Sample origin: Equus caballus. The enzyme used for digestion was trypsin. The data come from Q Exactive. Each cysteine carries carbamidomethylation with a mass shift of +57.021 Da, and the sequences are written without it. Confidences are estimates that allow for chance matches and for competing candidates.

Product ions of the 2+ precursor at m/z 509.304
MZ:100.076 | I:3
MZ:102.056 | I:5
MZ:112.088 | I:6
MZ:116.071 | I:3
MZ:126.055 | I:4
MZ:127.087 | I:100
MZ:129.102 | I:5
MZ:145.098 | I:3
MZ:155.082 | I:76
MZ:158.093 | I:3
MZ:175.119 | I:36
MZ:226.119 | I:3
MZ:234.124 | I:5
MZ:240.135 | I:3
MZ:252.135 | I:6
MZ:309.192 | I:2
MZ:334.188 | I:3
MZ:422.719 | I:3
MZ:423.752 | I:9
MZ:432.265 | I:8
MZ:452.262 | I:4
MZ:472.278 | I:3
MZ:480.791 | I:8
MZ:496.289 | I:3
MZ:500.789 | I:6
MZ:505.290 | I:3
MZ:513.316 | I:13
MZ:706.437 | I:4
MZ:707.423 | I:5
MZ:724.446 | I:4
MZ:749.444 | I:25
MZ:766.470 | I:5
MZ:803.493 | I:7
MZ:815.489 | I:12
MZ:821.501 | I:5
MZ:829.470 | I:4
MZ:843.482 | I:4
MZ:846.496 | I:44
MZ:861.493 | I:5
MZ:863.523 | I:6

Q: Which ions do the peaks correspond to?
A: {"175.119": "y(1)", "513.316": "y(4)", "766.470": "y(6)", "863.523": "y(7)", "432.265": "y(7)²⁺", "480.791": "y(8)²⁺", "155.082": "b(2)", "252.135": "b(3)", "505.290": "b(5)", "843.482": "b(8)", "158.093": "y(1)-NH3", "496.289": "y(4)-NH3", "749.444": "y(6)-NH3", "846.496": "y(7)-NH3", "423.752": "y(7)-NH3²⁺", "472.278": "y(8)-NH3²⁺", "234.124": "b(3)-H2O", "127.087": "a(2)", "815.489": "a(8)", "500.789": "p-NH3²⁺", "226.119": "int. PQ", "112.088": "imm R-NH3"}

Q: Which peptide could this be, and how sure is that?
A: GPPPRPQLR - high

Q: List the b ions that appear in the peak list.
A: b2, b3, b5 and b8.

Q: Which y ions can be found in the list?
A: y1, y4, y6, y7 and y8.

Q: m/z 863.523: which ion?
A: That's y(7) at m/z 863.523, in other words the last 7 residues (PPRPQLR), charge 1+.

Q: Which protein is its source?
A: Alpha-1-B glycoprotein (A1BG, F6VJR6), residues 408 to 416.